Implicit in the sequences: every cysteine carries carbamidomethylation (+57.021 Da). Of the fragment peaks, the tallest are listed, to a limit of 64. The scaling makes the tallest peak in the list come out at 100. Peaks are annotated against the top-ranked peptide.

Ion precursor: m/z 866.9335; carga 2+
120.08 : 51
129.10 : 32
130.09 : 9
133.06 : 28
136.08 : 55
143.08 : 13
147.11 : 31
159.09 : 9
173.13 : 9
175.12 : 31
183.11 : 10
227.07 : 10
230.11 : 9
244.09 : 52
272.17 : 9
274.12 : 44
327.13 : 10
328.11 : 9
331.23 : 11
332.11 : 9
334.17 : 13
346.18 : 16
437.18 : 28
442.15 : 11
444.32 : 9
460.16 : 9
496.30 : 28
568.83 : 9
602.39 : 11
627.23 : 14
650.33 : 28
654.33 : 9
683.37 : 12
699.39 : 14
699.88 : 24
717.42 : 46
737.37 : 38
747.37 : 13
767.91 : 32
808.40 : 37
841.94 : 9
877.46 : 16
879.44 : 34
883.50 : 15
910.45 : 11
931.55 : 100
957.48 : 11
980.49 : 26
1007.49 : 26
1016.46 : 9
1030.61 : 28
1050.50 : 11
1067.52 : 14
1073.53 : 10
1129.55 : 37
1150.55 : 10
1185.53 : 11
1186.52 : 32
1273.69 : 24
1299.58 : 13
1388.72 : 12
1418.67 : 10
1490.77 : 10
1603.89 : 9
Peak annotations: 147.11 (y1) | 331.23 (y3) | 444.32 (y4) | 602.39 (y6) | 717.42 (y7) | 931.55 (y9) | 1030.61 (y10) | 1273.69 (y12) | 1388.72 (y13) | 244.09 (b2) | 460.16 (b4) | 1016.46 (b9) | 129.10 (y1-H2O) | 130.09 (y1-NH3) | 227.07 (b2-NH3) | 327.13 (b3-H2O) | 328.11 (b3-NH3) | 442.15 (b4-H2O) | 332.11 (internal-TDD)
Putative peptide: DQTDDQVTIDSALAIK (almost certain)
Mods: none | Theoretical neutral mass: 1731.8527 Da | Precursor error: -0.1 ppm | Matched intensity: 32% | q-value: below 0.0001 | Taxon: Mytilus edulis | Observed mass: 1731.852 Da

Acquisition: Species: Mytilus edulis. The sample: material: digestive gland mitochondria; extract: phosphoprotein enrichment; treatment: hypoxia-reoxygenation (10 min anoxia, 15 min reoxygenation). Proteins were subjected to digestion with trypsin. The instrument used was Q Exactive.